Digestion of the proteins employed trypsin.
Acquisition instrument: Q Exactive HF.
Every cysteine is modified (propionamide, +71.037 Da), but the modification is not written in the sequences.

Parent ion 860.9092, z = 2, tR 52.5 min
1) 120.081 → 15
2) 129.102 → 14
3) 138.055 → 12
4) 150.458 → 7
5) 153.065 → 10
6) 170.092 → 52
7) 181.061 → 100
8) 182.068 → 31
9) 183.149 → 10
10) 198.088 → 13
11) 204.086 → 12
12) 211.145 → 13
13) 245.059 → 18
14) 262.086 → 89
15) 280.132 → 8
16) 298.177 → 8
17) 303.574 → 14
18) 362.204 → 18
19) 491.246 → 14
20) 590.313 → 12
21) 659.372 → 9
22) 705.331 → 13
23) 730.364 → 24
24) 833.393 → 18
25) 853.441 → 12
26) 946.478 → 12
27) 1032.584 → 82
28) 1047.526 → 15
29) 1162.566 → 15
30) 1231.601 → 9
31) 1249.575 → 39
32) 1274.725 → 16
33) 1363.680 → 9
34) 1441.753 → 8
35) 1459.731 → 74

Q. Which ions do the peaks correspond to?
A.
| m/z | ion |
|---|---|
| 129.102 | y1-H2O |
| 183.149 | internal-PL-CO |
| 198.088 | b2-CH4SO |
| 211.145 | internal-PL |
| 245.059 | b2-NH3 |
| 262.086 | b2 |
| 298.177 | internal-PLS |
| 362.204 | y3 |
| 491.246 | y4 |
| 590.313 | y5 |
| 705.331 | y6 |
| 730.364 | y13(2+) |
| 833.393 | y7 |
| 946.478 | y8 |
| 1047.526 | y9 |
| 1162.566 | y10 |
| 1231.601 | y11-H2O |
| 1249.575 | y11 |
| 1459.731 | y13 |

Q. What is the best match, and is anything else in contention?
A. NM(ox)PLSDTIQDVENTK
Est. probability: 99%

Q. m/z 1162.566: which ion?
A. Ion y10 is the peak at m/z 1162.566: the last 10 residues (DTIQDVENTK), charge 1+.